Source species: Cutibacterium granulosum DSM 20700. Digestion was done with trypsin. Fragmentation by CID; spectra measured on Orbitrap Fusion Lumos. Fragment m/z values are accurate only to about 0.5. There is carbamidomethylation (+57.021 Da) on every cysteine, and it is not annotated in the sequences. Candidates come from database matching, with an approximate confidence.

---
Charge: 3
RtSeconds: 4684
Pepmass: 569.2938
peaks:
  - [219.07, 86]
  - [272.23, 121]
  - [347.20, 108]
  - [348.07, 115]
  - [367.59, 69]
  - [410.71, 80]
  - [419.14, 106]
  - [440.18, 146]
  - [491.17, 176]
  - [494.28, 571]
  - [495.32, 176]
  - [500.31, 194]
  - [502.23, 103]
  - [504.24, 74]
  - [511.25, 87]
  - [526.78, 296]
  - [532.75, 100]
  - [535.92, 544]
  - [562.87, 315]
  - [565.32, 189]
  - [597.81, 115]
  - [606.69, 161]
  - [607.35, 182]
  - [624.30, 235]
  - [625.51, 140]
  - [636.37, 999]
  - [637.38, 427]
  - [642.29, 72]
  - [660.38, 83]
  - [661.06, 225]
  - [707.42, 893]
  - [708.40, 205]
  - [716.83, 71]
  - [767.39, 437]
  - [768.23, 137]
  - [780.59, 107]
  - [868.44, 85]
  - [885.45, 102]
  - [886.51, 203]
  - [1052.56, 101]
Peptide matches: {"ELSQAIEN[Deamidated]LAAAFEAK": 0.85, "other": 0.15}
Elemental formula: C75H120N18O27; Calculated monoisotopic mass: 1704.8570 Da; Error: +1.5 ppm; Cleavages seen: 8 of 15; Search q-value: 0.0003; From protein: Aspartate ammonia-lyase (aspA, U1EXG3); Location: 73-88; Protein's organism: Cutibacterium granulosum; Precursor neutral mass: 1704.860 Da; Order not shown by the fragments: E1-I6, E7-N8, E14-A15
Identified fragments:
636.37  y6
707.42  y7
494.28  y4
535.92  b10++
637.38  y6 isotope
526.78  b10-H2O++
708.40  y7 isotope
886.51  b8
500.31  b9++
565.32  y5
495.32  y4 isotope
606.69  b12++
440.18  b4-H2O
597.81  b12-H2O++
347.20  y3
780.59  b15++
1052.56  b10-H2O
532.75  y10++
511.25  b5-H2O
868.44  b8-H2O
410.71  y8++
642.29  b6